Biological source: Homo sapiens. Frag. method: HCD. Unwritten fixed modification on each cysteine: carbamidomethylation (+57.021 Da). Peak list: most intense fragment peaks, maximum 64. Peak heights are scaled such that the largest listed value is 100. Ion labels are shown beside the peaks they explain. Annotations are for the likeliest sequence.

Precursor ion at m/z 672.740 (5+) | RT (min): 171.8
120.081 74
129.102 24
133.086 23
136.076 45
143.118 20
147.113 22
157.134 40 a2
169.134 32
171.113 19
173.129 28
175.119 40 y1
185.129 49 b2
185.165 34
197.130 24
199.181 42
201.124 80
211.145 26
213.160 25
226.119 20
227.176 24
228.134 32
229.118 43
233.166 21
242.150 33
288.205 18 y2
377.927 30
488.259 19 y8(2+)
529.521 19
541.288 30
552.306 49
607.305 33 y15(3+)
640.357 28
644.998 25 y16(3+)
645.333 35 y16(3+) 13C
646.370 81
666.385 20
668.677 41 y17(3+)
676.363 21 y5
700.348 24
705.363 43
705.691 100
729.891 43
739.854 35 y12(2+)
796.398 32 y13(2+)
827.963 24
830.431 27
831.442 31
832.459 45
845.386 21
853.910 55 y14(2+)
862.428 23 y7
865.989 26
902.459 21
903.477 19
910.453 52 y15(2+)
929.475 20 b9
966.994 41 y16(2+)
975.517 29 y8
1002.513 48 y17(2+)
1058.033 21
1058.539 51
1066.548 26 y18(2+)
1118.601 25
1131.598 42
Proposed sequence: ALIQMGSVEEAVQALIDLHNHDLGENHHLR
Chance of being right: 90%
Modified residues: none
Theoretical neutral mass: 3358.6841 Da
Organism: Homo sapiens
Order taken from the database: A1-L2, I3-E9, E10-V12, H19-D22, G24-E25, N26-H28